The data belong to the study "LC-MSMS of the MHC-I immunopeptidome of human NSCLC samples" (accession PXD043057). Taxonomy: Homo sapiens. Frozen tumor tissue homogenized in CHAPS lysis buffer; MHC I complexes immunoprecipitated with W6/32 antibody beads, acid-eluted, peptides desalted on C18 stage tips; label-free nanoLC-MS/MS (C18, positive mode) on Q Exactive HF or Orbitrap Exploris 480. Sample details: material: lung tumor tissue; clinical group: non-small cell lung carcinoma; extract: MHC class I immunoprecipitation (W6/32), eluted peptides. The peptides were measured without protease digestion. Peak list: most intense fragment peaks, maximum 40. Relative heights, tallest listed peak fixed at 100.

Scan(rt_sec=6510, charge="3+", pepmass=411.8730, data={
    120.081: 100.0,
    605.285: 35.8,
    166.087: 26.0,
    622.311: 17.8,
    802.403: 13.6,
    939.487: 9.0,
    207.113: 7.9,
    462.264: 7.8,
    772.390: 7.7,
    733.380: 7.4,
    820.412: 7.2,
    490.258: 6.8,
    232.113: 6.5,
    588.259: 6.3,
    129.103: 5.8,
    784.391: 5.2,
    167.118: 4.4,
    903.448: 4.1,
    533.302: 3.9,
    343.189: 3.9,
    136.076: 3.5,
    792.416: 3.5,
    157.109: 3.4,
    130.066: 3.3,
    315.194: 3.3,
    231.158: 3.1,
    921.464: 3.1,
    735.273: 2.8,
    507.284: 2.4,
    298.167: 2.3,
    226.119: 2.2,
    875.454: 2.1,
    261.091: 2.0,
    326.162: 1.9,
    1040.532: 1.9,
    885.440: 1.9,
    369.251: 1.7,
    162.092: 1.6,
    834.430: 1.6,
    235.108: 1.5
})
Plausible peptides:
* RWFDKSFTF (0.98)
Modifications: none
Monoisotopic mass: 1232.5978 Da
Error: -0.5 ppm
Explained intensity: 69%
Cleavages seen: 6 of 8
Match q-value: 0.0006
Annotation:
* 166.09 = y1
* 343.19 = b2
* 490.26 = b3
* 605.29 = b4
* 733.38 = b5
* 820.41 = b6
* 326.16 = b2-17
* 588.26 = b4-17
* 802.40 = b6-18
* 315.19 = a2
* 462.26 = a3
* 792.42 = a6
* 207.11 = int(SF-28)
* 235.11 = int(SF)
* 120.08 = Imm-F